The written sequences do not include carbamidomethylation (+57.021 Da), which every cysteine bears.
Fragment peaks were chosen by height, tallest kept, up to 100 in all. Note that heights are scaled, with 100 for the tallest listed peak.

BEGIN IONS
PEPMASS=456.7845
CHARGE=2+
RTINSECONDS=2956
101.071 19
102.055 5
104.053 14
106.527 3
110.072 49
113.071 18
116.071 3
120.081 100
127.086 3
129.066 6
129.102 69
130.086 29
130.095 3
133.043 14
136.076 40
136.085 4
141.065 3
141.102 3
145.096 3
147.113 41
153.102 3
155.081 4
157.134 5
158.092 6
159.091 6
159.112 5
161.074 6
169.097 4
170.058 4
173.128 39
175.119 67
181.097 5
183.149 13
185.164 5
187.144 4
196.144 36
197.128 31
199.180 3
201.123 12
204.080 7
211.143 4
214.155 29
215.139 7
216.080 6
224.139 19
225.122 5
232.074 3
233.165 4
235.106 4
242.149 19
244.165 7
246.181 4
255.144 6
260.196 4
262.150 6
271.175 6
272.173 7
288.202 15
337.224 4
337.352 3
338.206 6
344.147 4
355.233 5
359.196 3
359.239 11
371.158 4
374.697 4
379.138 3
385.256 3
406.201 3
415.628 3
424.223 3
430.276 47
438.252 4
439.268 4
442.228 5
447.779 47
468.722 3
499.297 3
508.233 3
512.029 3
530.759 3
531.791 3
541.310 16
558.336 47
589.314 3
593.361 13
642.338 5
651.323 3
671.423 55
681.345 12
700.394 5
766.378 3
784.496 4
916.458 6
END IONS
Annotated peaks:
175.119 → y1
288.202 → y2
359.239 → y3
430.276 → y4
558.336 → y5
671.423 → y6
784.496 → y7
242.149 → b2
355.233 → b3
158.092 → y1-NH3
271.175 → y2-NH3
541.310 → y5-NH3
224.139 → b2-H2O
225.122 → b2-NH3
337.224 → b3-H2O
338.206 → b3-NH3
101.071 → a1
214.155 → a2
447.779 → precursor-H2O++
Matches:
#1 QLLQAALR: 99%
Modifications: none
Formula: C40H73N13O11
Share of listed intensity explained: 35%
Bonds covered: 7 of 7
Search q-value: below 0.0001
Protein: Coiled-coil and C2 domain-containing protein 1A (CC2D1A, Q6P1N0)
Neutral mass: 911.554 Da

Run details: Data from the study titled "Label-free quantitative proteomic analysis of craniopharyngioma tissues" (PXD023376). The biological source of the sample is Homo sapiens. Conditions of this sample: material: tumor tissue; clinical group: adamantinomatous craniopharyngioma. Proteins were cut into peptides with trypsin. Measured on Q Exactive Plus (HCD).